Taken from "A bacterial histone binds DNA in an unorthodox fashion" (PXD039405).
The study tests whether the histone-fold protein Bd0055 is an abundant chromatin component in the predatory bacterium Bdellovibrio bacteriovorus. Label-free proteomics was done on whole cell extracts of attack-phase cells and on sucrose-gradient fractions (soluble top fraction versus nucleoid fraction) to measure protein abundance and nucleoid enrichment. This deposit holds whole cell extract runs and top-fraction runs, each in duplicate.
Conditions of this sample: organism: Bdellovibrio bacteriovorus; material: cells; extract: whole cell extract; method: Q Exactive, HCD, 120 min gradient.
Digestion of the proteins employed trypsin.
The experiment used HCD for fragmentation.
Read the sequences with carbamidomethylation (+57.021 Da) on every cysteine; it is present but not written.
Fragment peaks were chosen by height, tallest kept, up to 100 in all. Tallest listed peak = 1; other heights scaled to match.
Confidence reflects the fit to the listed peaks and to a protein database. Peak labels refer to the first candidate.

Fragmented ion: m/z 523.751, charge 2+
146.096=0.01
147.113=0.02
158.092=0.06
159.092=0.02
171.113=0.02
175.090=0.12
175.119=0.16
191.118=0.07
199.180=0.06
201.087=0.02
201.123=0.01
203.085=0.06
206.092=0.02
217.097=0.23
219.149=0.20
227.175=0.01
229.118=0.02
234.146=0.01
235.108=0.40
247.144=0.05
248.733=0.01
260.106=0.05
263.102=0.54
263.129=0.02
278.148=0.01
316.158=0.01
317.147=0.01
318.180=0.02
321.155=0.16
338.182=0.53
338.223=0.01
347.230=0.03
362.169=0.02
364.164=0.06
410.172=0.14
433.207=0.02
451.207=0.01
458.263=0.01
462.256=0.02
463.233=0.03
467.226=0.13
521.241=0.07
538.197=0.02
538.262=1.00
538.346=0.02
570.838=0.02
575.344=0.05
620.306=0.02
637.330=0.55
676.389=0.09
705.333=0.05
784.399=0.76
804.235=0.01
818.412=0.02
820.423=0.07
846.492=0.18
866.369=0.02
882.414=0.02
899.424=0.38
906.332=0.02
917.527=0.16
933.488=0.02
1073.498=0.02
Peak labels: {"y1": 175.12, "y2": 338.18, "y3": 467.23, "y4": 538.26, "y5": 637.33, "y6": 784.40, "y7": 899.42, "b2": 263.10, "b3": 410.17, "y1-NH3": 158.09, "y2-NH3": 321.16, "y5-NH3": 620.31, "a2": 235.11, "internal VA": 171.11, "internal AE": 201.09, "internal FV-CO": 219.15, "internal FV": 247.14, "internal FVA": 318.18, "internal DFV": 362.17, "internal DFVA": 433.21}
What it could be:
1. FDFVAEYR [near certain, 99%]
Modified residues: none
Share of listed intensity explained: 74%
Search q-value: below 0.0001
Observed mass: 1045.487 Da
Order taken from the database: none